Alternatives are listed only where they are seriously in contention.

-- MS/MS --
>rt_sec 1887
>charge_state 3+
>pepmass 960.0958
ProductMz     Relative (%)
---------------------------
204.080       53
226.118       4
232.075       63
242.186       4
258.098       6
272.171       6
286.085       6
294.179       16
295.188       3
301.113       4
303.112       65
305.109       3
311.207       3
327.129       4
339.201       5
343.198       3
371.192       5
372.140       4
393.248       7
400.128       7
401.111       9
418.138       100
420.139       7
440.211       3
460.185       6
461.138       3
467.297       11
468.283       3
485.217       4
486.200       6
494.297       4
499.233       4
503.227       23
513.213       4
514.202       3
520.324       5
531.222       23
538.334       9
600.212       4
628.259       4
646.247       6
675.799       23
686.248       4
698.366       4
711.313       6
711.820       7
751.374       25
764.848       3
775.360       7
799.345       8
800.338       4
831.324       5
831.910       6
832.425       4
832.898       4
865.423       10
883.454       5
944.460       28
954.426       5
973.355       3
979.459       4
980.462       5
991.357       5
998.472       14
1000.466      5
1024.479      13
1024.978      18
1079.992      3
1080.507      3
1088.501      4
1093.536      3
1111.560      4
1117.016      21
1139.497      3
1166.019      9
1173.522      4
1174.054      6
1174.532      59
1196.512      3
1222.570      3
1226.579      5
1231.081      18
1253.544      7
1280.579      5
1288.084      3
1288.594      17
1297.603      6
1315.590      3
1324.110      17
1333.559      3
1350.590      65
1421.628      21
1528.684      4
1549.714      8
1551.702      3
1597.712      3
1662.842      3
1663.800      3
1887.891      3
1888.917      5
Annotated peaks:
mz,ion
418.138,b4
1350.590,y12
303.112,b3
232.075,b2
1174.532,y22 2+
204.080,a2
944.460,y18 2+
751.374,y6
531.222,b5
503.227,a5
675.799,y12 2+
1117.016,y21 2+
1421.628,y13
1231.081,y23 2+
1024.978,y19 2+ iso1
1324.110,y25 2+
1288.594,y24 2+
294.179,y2
1024.479,y19 2+
467.297,internal PGALK
865.423,y7
1166.019,y22-NH3 2+
538.334,internal PGALKA
1549.714,y14
1253.544,y11
400.128,b4-H2O
775.360,y14 2+
711.820,y13 2+ iso1
393.248,y3
831.910,y15 2+
646.247,b6
711.313,y13 2+
339.201,internal PGAL
954.426,prec-NH3 3+
980.462,y8 iso1
371.192,internal AADI
831.324,b8
991.357,b9
494.297,y4
979.459,y8
513.213,b5-H2O
226.118,internal PGA
1528.684,b15
301.113,internal N(deam)GQ
686.248,b7-NH3
242.186,internal LK
1088.501,y20 2+
1139.497,y9
1887.891,y18
1333.559,y12-NH3
1222.570,y23-NH3 2+
1079.992,y20-NH3 2+
764.848,b15 2+
1315.590,y25-NH3 2+
1196.512,y10
973.355,b9-H2O
Peptide: C(cam)AADIN(deam)GQC(cam)PGALKAPGGC(cam)NNPC(cam)TVFK [high]
Modified residues: carbamidomethylation on C1, deamidation on N6, carbamidomethylation on C9, carbamidomethylation on C19 and carbamidomethylation on C23
Chemical formula: C118H188N36O40S4
Monoisotopic mass: 2877.2666 Da
Precursor error: -0.4 ppm
Bond coverage: 21 of 26
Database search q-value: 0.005

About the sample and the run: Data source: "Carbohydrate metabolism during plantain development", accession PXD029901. The origin of the sample is Musa AAB Group. Fruit pulp proteomes of two plantain banana cultivars were followed from bunch emergence to maturity to study starch and sugar synthesis and breakdown. Five plants per cultivar were sampled repeatedly, one fruit per plant, at successive weeks after bunch emergence (6 to 12 weeks analysed by proteomics), combined with metabolite quantification and flux modelling. Conditions of this sample: material: fruit pulp; extract: phenol extraction, ammonium acetate precipitation, tryptic digest. Digestion of the proteins employed trypsin. Instrument: Q Exactive.